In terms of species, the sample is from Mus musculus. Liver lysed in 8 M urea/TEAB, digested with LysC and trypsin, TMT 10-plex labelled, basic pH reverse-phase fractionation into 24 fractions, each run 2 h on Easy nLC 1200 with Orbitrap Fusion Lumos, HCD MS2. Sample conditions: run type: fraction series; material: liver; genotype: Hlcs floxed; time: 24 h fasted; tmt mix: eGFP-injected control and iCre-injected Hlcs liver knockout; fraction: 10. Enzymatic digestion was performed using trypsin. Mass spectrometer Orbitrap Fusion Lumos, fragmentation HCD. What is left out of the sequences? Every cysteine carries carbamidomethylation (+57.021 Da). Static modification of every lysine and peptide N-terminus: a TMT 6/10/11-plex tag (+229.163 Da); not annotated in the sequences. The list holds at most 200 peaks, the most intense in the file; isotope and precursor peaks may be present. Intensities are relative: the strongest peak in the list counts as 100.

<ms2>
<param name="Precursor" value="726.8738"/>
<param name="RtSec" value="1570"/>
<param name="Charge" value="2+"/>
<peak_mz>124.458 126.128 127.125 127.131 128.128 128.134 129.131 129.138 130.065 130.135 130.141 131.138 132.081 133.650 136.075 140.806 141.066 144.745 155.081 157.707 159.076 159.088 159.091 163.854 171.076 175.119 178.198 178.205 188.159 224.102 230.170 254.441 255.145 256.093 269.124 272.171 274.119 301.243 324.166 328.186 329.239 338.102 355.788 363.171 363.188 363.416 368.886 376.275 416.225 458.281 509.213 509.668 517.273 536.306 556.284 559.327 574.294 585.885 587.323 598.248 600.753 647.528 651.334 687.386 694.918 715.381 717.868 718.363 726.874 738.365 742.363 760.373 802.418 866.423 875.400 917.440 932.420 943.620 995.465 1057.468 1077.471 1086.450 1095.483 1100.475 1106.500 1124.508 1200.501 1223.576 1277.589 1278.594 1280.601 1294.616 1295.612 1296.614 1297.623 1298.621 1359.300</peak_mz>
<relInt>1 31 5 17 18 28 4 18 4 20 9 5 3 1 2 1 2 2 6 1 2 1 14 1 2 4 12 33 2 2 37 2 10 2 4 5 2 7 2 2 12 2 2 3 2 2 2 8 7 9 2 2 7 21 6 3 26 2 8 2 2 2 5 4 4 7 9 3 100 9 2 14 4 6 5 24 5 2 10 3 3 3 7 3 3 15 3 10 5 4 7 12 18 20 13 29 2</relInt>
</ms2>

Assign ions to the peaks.
y1: 376.275
y2: 536.306
y3: 651.334
y4: 738.365
y5: 866.423
y6: 995.465
y7: 1124.508
b1: 329.239
b2: 458.281
b3: 587.323
b4: 715.381
b5: 802.418
b6: 917.440
b7: 1077.471
y7-18: 1106.500
a1: 301.243
a3: 559.327
a4: 687.386
precursor-18^2: 717.868
precursor^2: 726.874
intact tag: 230.170
tag reporter: 126.128
tag reporter: 127.125
tag reporter: 127.131
tag reporter: 128.128
tag reporter: 128.134
tag reporter: 129.131
tag reporter: 129.138
tag reporter: 130.135
tag reporter: 130.141
tag reporter: 131.138

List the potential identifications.
VEEQSDCK
Chance of being right: 99%